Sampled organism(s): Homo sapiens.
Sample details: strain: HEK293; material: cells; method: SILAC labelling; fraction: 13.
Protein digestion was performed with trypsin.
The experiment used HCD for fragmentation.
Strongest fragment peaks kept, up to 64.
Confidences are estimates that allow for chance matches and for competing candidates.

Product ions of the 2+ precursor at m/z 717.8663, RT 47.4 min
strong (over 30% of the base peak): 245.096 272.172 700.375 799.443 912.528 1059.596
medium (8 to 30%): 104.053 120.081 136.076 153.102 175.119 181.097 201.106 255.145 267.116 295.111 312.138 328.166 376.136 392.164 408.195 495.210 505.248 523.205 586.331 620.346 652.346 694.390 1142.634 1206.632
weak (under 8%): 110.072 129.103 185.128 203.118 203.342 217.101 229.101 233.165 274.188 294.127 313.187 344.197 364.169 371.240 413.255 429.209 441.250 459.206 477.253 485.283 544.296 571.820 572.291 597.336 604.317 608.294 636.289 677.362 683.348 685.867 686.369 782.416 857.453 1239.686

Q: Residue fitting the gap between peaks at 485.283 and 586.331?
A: Between the peaks lies a gap of 101.048, matching threonine (T), for which the residue mass is 101.048.

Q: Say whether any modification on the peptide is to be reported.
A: Yes, as follows: oxidation on M3.

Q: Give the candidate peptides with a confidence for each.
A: MPM(ox)FIVNTNVPR - very strong

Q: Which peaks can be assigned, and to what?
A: 104.053 is imm M; 120.081 is imm F; 175.119 is y1; 201.106 is a2; 217.101 is internal PM(ox)-CO; 229.101 is b2; 245.096 is internal PM(ox); 255.145 is y2-NH3; 267.116 is internal M(ox)F-CO; 272.172 is y2; 295.111 is internal M(ox)F; 312.138 is b3-CH4SO; 371.240 is y3; 376.136 is b3; 392.164 is internal PM(ox)F; 408.195 is internal M(ox)FI; 429.209 is internal VNTN; 459.206 is b4-CH4SO; 485.283 is y4; 495.210 is a4; 505.248 is internal PM(ox)FI; 523.205 is b4; 572.291 is b5-CH4SO; 586.331 is y5; 604.317 is internal PM(ox)FIV; 608.294 is a5; 620.346 is y11-CH4SO^2; 636.289 is b5; 652.346 is y11^2; 683.348 is y6-NH3; 685.867 is parent-CH4SO^2; 686.369 is parent-CH4SO^2 M+1; 700.375 is y6; 782.416 is y7-NH3; 799.443 is y7; 912.528 is y8; 1059.596 is y9; 1142.634 is y10-CH4SO; 1206.632 is y10; 1239.686 is y11-CH4SO

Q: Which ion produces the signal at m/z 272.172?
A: The ion y2 accounts for m/z 272.172: the last 2 residues (PR), charge 1+.

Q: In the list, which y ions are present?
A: y1, y2, y3, y4, y5, y6, y7, y8, y9, y10 and y11.

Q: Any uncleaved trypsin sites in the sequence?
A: Zero.